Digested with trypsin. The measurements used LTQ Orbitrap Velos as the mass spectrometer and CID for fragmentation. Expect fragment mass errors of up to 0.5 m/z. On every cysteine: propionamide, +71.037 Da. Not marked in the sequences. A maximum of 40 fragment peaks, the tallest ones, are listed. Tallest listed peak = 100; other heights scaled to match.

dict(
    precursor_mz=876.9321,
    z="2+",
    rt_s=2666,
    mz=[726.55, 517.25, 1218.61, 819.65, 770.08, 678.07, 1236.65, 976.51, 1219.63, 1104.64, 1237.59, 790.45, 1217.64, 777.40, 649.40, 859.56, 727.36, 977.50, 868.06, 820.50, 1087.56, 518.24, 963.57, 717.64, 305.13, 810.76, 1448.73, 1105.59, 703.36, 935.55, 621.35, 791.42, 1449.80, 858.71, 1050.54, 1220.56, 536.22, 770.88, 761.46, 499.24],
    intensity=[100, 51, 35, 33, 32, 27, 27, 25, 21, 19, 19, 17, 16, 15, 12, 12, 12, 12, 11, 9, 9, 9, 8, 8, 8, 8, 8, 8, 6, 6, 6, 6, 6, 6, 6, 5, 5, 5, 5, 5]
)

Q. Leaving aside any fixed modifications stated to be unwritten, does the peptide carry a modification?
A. None.

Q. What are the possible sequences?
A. DVSPHLQWSSVPDGTK
Probability: 99%
Next best: nothing close

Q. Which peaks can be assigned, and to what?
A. {"y3": 305.13, "y5": 517.25, "y7": 703.36, "y8": 790.45, "y9": 976.51, "y10": 1104.64, "y11": 1217.64, "y12(2+)": 678.07, "y13(2+)": 726.55, "y14(2+)": 770.08, "y15(2+)": 819.65, "b5": 536.22, "b6": 649.40, "b7": 777.40, "b8": 963.57, "b9": 1050.54, "b11": 1236.65, "b13": 1448.73, "y5-H2O": 499.24, "y10-NH3": 1087.56, "y13-H2O(2+)": 717.64, "b11-H2O": 1218.61, "a6": 621.35, "a8": 935.55, "precursor-H2O(2+)": 868.06, "y8 isotope": 791.42, "y9 isotope": 977.50, "y10 isotope": 1105.59, "b11 isotope": 1237.59, "b13 isotope": 1449.80}

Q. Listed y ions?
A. y3, y5, y7, y8, y9, y10, y11, y12, y13, y14 and y15.

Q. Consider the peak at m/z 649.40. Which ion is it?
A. The signal at m/z 649.40 corresponds to b6, namely the first 6 residues (DVSPHL), charge 1+.